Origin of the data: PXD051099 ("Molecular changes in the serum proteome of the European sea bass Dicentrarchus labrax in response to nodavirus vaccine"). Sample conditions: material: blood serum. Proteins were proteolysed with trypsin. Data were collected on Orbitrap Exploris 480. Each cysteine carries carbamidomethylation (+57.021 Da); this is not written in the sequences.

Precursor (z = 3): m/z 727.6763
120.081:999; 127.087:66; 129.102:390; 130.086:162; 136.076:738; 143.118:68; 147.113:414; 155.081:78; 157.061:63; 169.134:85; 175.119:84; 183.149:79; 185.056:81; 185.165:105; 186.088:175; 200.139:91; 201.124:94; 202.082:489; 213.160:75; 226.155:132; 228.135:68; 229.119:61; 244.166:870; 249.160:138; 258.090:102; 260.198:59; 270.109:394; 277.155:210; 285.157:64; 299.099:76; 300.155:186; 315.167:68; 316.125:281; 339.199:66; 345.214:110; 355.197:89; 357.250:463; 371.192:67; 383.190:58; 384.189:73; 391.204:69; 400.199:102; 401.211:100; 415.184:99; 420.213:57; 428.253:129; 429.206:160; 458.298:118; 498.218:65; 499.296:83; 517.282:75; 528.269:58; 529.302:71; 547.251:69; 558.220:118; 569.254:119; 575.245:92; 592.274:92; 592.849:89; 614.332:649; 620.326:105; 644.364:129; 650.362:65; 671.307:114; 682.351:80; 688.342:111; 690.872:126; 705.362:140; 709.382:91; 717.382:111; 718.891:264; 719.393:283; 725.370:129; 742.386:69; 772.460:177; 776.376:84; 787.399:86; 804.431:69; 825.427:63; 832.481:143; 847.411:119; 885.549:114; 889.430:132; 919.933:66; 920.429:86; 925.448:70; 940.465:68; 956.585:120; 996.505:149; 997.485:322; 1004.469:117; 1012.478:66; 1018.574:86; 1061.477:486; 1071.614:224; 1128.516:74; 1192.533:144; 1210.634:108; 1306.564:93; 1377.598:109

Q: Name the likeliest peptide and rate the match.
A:
- SNNLYLVANMGDM[Oxidation]QPCPLK (confidence 99%)

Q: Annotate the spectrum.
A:
129.102	y1-H2O
130.086	y1-NH3
136.076	Y immonium
147.113	y1
185.056	b2-NH3
202.082	b2
260.198	y2
285.157	int(VAN)
299.099	b3-NH3
316.125	b3
357.250	y3
429.206	b4
517.282	y4
575.245	b5-NH3
592.274	b5
614.332	y5
705.362	b6
725.370	y6-NH3
742.386	y6
787.399	b7-NH3
804.431	b7
825.427	y7-CH4SO
889.430	y7
997.485	y9-CH4SO
1004.469	y8
1061.477	y9
1128.516	y10-CH4SO
1192.533	y10
1306.564	y11
1377.598	y12
Likely co-fragmented peptide: EGSYSVIVSIGESK/2 at m/z 727.87, with y4 420.213, y6 620.326, y7 719.393, y8 832.481, y10 1018.574